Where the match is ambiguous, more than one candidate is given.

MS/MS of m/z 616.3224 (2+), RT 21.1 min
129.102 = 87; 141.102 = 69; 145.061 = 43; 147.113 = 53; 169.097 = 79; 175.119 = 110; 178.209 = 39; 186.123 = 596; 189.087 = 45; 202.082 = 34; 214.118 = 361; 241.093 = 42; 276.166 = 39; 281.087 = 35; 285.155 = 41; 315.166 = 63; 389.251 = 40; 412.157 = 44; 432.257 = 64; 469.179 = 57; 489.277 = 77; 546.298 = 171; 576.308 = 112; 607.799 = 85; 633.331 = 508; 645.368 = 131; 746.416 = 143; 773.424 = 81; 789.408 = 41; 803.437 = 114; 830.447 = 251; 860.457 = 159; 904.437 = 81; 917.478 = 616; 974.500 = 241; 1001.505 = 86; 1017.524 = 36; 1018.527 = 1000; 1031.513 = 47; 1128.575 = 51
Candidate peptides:
* NVTSGQVNGVTR, probability 99%
Formula: C49H86N18O19
Share of listed intensity explained: 62%
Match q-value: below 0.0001
Protein match: PA14 domain-containing protein (Fjoh_0806, A5FLT6)
Measured neutral mass: 1230.630 Da
Order not fixed by the main ion series: N1-V2, G9-V10
Ions assigned: 175.12 (y1 +R); 276.17 (y2 +T); 432.26 (y4 +GV); 546.30 (y5 +N); 645.37 (y6 +V); 773.42 (y7 +Q); 830.45 (y8 +G); 917.48 (y9 +S); 1018.53 (y10 +T); 214.12 (b2 +NV); 315.17 (b3 +T); 1001.51 (y10-NH3); 186.12 (a2); 145.06 (internal-SG); 189.09 (internal-TS); 285.16 (internal-GQV)

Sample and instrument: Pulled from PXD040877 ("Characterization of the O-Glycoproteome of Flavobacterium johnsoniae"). The biological material was derived from Flavobacterium johnsoniae UW101. Sample details: strain: UW101; extract: SDS-PAGE gel bands, trypsin digest. The peptides come from proteins digested with trypsin. Acquisition was done on Orbitrap Fusion Lumos.